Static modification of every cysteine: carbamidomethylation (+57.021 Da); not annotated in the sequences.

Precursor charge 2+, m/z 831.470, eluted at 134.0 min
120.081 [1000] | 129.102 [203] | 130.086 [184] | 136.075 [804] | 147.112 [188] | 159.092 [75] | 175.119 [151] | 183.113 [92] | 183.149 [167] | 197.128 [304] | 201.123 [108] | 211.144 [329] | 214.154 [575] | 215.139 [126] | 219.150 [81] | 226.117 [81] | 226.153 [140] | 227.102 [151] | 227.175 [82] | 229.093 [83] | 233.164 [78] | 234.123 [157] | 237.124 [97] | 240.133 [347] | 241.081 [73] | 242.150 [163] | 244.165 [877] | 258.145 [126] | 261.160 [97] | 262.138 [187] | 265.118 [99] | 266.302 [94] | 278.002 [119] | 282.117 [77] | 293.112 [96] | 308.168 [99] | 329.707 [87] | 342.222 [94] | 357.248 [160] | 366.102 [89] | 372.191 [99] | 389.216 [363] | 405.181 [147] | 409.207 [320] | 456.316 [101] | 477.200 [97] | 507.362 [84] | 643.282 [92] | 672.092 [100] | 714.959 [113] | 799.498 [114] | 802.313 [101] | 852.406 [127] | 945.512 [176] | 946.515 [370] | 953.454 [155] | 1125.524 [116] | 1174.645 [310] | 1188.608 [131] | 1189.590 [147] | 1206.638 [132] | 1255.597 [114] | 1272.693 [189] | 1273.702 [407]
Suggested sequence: QLFVNNFTELVLPK (0.99)
Modified residues: none; Monoisotopic mass: 1660.9188 Da; Intensity explained: 48%; Cleavages seen: 8 of 13; Protein match: Anoctamin (MEDL_52992, A0A8S3U3Q4); Residues: 644-657; Species: Mytilus edulis; Observed mass: 1660.925 Da
Peak labels: immonium F = 120.081, y1-18 = 129.102, y1-17 = 130.086, y1 = 147.112, int(LP-28) = 183.149, int(LP) = 211.144, a2 = 214.154, y2-18 = 226.153, int(NN) = 229.093, int(LF-28) = 233.164, b2 = 242.150, y2 = 244.165, int(LF) = 261.160, y3 = 357.248, b3-17 = 372.191, b3 = 389.216, y4 = 456.316, y7 = 799.498, y10 = 1174.645, b10-18 = 1188.608, b10-17 = 1189.590, y11 = 1273.702

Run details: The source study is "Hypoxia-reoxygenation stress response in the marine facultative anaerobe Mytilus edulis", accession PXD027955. The sample was obtained from Mytilus edulis. The sample: material: digestive gland mitochondria; extract: phosphoprotein enrichment; treatment: hypoxia-reoxygenation (10 min anoxia, 15 min reoxygenation). Protease for the digest: trypsin. These spectra were measured on Q Exactive.